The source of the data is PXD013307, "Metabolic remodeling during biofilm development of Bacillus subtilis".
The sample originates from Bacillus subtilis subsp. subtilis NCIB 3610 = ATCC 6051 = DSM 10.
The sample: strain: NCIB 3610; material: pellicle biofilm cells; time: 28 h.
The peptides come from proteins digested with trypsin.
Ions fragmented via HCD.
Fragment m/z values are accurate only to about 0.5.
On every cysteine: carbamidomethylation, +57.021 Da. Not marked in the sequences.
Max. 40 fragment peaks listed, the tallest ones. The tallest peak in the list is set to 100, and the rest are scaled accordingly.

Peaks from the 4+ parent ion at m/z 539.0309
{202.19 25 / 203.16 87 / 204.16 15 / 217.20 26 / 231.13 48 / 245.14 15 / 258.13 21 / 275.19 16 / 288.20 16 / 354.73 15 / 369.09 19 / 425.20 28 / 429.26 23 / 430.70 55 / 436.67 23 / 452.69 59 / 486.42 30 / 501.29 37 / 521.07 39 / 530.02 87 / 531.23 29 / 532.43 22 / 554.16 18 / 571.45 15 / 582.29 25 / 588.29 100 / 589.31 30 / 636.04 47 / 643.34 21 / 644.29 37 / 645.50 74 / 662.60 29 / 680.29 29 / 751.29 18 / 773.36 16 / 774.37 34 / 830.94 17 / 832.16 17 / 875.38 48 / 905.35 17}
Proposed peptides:
- TEPFSLHPGLANDSVSGGVIR	strong, 90%
Error: +1.5 ppm | Intensity explained: 28% | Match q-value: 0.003 | Protein match: Oligopeptide-binding protein OppA (oppA, P24141) | Species: Bacillus subtilis | Order not shown by the fragments: T1-E2, P3-D13, S14-V15, G17-V19, I20-R21
Peak annotations: 288.20 = y2, 501.29 = y5, 588.29 = y6, 774.37 = y8, 231.13 = b2, 830.94 = y17-H2O++, 203.16 = a2, 589.31 = y6 iso1